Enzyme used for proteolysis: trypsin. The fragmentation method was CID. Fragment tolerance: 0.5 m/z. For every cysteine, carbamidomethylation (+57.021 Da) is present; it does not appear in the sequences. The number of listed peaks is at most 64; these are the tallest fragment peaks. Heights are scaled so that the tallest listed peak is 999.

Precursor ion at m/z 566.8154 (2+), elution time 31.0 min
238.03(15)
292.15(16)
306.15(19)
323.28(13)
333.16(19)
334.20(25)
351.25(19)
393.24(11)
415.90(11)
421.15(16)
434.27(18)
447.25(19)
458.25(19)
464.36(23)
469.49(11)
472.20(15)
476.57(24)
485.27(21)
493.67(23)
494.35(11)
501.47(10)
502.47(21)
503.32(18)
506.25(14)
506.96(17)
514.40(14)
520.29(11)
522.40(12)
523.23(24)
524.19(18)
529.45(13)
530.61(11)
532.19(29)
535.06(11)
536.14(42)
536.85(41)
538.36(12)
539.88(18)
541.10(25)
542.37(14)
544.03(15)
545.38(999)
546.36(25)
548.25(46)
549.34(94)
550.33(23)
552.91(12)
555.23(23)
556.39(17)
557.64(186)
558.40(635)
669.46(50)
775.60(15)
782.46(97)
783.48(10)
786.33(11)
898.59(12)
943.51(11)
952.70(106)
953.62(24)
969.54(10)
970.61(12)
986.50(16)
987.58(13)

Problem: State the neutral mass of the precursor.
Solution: Neutral mass = 2 × (m/z − 1.00728) = 1131.616 Da.

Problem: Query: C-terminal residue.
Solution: K = lysine.

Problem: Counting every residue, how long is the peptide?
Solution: It contains 10 residues.

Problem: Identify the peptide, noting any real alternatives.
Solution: {"[Carbamyl]-HGILNSHLAK": 0.85, "none of these": 0.15}

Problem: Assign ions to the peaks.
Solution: 334.20 is b3-NH3, 464.36 is b4, 557.64 is precursor-H2O 2+, 669.46 is y6, 782.46 is y7, 783.48 is y7 M+1, 952.70 is y9, 953.62 is y9 M+1

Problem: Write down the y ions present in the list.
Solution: y6, y7 and y9.